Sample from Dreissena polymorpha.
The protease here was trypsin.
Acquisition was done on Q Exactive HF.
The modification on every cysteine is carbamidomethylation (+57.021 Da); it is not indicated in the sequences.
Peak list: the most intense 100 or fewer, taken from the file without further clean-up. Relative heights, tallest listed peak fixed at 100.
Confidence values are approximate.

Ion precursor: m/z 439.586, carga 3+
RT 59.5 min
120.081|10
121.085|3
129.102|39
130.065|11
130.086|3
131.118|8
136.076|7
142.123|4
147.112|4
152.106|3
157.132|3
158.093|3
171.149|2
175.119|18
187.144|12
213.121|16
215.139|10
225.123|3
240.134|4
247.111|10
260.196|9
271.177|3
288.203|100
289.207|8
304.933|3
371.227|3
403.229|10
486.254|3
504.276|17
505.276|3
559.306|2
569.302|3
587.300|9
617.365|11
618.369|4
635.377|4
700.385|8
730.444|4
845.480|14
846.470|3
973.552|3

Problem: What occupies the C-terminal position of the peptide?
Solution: Arginine, symbol R.

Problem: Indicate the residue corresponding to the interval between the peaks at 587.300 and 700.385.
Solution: The spacing of 113.085 matches leucine or isoleucine (L/I), whose residue mass is 113.084.

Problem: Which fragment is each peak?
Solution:
mz,ion
175.119,y1+ +R
288.203,y2+ +I
403.229,y3+ +D
504.276,y4+ +T
617.365,y5+ +L
730.444,y6+ +L
845.480,y7+ +D
973.552,y8+ +K
215.139,b2+ +LT
587.300,b5+ +EKD
700.385,b6+ +L
158.093,y1-NH3+
271.177,y2-NH3+
187.144,a2+
559.306,a5+
486.254,internal-EKDL
289.207,y2+ 13C
505.276,y4+ 13C
618.369,y5+ 13C

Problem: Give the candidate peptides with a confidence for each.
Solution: {"LTEKDLLTDIR": "99%"}

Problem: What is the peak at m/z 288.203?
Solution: The ion at m/z 288.203 is y2+, corresponding to the last 2 residues (IR), charge 1+.

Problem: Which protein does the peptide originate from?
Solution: ATP synthase alpha subunit C-terminal domain-containing protein (DPMN_112918, A0A9D4KHR7), residues 39 to 49.

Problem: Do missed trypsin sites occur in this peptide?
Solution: Yes, 1; the enzyme did not cut after K4.

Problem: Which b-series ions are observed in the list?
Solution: b2, b5 and b6.